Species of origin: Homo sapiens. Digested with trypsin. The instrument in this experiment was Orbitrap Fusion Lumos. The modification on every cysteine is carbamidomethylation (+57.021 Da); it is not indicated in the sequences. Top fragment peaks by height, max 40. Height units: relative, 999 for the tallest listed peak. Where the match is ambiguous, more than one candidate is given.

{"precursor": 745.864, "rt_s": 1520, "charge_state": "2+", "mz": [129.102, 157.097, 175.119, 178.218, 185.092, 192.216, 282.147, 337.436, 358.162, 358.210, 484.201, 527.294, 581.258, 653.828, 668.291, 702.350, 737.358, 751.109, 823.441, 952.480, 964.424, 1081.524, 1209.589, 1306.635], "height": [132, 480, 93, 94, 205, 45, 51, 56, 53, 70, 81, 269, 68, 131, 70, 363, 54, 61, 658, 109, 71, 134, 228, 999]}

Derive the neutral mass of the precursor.
Multiplying (m/z − 1.00728) by 2 gives a neutral mass of 1489.713 Da.

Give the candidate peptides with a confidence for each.
  SPPGAEEPQAPPASR | almost certain, 99%

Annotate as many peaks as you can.
175.119 [y1+ +R], 527.294 [y5+], 823.441 [y8+ +PQA], 952.480 [y9+ +E], 1081.524 [y10+ +E], 1209.589 [y12+ +GA], 1306.635 [y13+ +P], 653.828 [y13++], 702.350 [y14++ +P], 185.092 [b2+ +SP], 282.147 [b3+ +P], 668.291 [b7+], 964.424 [b10+ +PQA], 157.097 [a2+], 737.358 [precursor-NH3++], 484.201 [int. EEPQ], 581.258 [int. PPGAEE]

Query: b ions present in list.
b2, b3, b7 and b10.

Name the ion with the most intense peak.
Ion y13+ is the peak at m/z 1306.635: the last 13 residues (PGAEEPQAPPASR), charge 1+.

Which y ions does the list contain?
y1, y5, y8, y9, y10, y12, y13 and y14.

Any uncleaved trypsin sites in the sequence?
No missed sites.